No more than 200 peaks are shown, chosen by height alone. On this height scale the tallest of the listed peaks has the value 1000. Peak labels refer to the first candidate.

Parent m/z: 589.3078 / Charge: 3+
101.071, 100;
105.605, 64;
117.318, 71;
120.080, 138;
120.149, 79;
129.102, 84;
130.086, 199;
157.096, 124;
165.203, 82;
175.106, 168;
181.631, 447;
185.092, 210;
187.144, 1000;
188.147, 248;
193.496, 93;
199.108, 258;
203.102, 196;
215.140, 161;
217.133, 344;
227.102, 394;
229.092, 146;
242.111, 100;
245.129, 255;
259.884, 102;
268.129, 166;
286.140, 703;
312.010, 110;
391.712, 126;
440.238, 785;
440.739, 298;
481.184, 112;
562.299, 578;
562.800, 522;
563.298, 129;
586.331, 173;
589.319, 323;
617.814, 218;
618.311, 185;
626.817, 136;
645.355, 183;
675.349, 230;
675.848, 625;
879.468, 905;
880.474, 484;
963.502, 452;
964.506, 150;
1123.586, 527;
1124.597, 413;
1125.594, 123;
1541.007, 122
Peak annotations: int. TL-CO (187.144) | y7 (879.468) | y7²⁺ (440.238) | b3-H2O (286.140) | y9²⁺ (562.299) | y9 (1123.586) | y9²⁺+i (562.800) | y7+i (880.474) | y9+i (1124.597) | int. PE (227.102) | int. PF-CO (217.133) | y7²⁺+i (440.739) | int. PE-CO (199.108) | int. PF (245.129) | int. TL-CO+i (188.147) | y11²⁺ (675.349) | y10-H2O²⁺ (617.814) | b2-H2O (185.092) | b2 (203.102) | y10-H2O²⁺+i (618.311) | y5 (645.355) | a2 (175.106) | int. TL (215.140) | Imm-F (120.080) | y10²⁺ (626.817) | y9²⁺+2i (563.298) | y6²⁺ (391.712) | y9+2i (1125.594)
Assignment: TTTLPEPFPHELVER
Match confidence: 0.99
PTMs: none | Chemical formula: C80H124N20O25 | Precursor error: -1.7 ppm | Intensity explained: 72% | Backbone bonds with an ion: 7 of 14 | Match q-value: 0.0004 | Precursor neutral mass: 1764.902 Da | Order not fixed by the main ion series: T3-L4, P7-F8, E11-R15

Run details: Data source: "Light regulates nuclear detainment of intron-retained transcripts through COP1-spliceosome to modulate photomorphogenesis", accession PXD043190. Derived from Arabidopsis thaliana. Conditions of this sample: genotype: DCS2 overexpression (YFP tag); treatment: immunoprecipitation bait DCS2 (YFP tag). The digesting enzyme was trypsin. How were the spectra acquired? On Orbitrap Fusion, using HCD.